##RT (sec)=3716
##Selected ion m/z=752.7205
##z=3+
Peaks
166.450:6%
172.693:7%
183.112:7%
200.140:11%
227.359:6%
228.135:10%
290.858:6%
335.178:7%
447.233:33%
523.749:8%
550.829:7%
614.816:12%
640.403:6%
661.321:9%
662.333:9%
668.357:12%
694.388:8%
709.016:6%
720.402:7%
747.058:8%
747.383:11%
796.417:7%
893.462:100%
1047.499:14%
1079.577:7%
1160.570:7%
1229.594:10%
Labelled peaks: 668.357 is y_5 | 796.417 is y_6 +Q | 893.462 is y_7 +P | 447.233 is y_7²⁺ | 1079.577 is y_9 +SV | 228.135 is b_2 +QV | 661.321 is b_6-NH3 | 1047.499 is b_10-NH3 | 523.749 is b_10-H2O²⁺ | 1160.570 is b_11-NH3 | 200.140 is a_2 | 747.058 is prec-NH3³⁺
Potential peptides:
- QVQNAHTGLDLSVPQHQEVR | 90%
Modified residues: none | Molecular formula: C95H154N32O32 | Calculated mass: 2255.1407 Da | Mass error: -0.5 ppm | Explained intensity: 66% | Cleavages seen: 5 of 19 | Species: Mus musculus | Order not fixed by the main ion series: Q1-V2, Q3-L11, S12-V13, H16-R20

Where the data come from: Organism of origin: Mus musculus. Digestion was done with trypsin. Tandem mass spectra were obtained on Orbitrap Exploris 480 by means of HCD fragmentation.